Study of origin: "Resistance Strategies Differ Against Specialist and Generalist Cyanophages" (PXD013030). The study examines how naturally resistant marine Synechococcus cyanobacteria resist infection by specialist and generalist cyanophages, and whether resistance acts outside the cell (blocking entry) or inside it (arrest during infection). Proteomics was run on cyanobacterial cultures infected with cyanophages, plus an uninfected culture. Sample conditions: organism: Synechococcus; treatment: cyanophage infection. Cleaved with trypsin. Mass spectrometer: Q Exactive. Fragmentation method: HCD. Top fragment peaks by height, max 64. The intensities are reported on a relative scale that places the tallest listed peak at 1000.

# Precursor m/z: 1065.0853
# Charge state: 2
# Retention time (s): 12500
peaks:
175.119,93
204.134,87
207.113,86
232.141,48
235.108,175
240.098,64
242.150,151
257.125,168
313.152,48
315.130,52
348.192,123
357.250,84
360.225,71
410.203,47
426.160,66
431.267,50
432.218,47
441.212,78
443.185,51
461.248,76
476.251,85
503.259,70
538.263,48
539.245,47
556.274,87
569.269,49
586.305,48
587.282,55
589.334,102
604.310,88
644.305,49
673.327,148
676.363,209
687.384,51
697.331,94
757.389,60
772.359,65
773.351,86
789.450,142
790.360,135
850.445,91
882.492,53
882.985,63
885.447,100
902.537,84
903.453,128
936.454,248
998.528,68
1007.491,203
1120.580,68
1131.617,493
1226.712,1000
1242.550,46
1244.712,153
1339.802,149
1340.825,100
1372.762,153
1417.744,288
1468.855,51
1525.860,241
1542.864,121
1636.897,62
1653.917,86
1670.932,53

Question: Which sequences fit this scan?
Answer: GSSVQQGLQLPAIYALAAEGR
P(correct): 90%

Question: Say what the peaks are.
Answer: {"1226.71": "y12-H2O", "1131.62": "y11", "1525.86": "y15-NH3", "235.11": "internal YA", "257.13": "internal QQ", "1244.71": "y12", "1372.76": "y13", "242.15": "internal LQ", "348.19": "internal AIY", "1542.86": "y15", "885.45": "b9", "175.12": "y1", "850.45": "y8", "207.11": "internal YA-CO", "1653.92": "y16-NH3", "441.21": "b5-H2O", "503.26": "y5", "998.53": "b10", "757.39": "b8", "587.28": "b6", "1670.93": "y16", "687.38": "y7", "644.31": "b7", "569.27": "b6-H2O", "313.15": "b4-H2O", "232.14": "y2", "432.22": "y4"}

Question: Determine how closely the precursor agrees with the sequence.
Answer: The theoretical value, m/z 1065.0711, yields a relative error of +13.3 ppm.

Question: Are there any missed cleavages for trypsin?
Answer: Missed sites: 0.